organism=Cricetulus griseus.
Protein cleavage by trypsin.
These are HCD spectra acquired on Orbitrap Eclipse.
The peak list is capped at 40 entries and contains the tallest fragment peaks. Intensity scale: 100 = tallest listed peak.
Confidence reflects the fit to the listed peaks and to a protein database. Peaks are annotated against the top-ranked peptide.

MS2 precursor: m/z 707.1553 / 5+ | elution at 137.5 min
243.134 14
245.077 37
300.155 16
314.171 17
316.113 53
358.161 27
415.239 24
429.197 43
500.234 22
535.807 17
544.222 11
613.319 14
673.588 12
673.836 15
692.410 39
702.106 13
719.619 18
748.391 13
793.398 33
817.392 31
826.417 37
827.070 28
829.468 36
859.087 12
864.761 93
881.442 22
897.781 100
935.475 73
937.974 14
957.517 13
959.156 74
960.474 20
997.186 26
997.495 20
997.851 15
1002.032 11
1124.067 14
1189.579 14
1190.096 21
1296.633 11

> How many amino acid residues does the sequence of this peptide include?
Its length is 31 residues.

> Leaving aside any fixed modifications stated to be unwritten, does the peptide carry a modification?
No modifications to list.

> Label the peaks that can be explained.
y6: 692.410
y7: 829.468
y7++: 415.239
y8: 957.517
y9++: 535.807
y14++: 817.392
y15++: 881.442
y16++: 937.974
y17++: 1002.032
y19++: 1124.067
y20++: 1189.579
y20+++: 793.398
y21+++: 826.417
y22++: 1296.633
y22+++: 864.761
y23+++: 897.781
y24+++: 935.475
y25+++: 959.156
b3: 300.155
b5: 544.222
b23+++: 859.087
internal EL: 243.134
internal DE: 245.077
internal ELA: 314.171
internal ADE: 316.113
internal DEL: 358.161
internal LADE: 429.197

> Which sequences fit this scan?
DLADELALVDVMEDKLKGEMMDLQHGSLFLR (confidence 99%)

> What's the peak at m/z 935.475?
That's y24+++ at m/z 935.475, in other words the last 24 residues (LVDVMEDKLKGEMMDLQHGSLFLR), charge 3+.

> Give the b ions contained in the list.
b3, b5 and b23.

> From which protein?
L-lactate dehydrogenase (I79_017480, G3I255), residues 72 to 102; the same sequence is also encoded elsewhere (other genes: 6).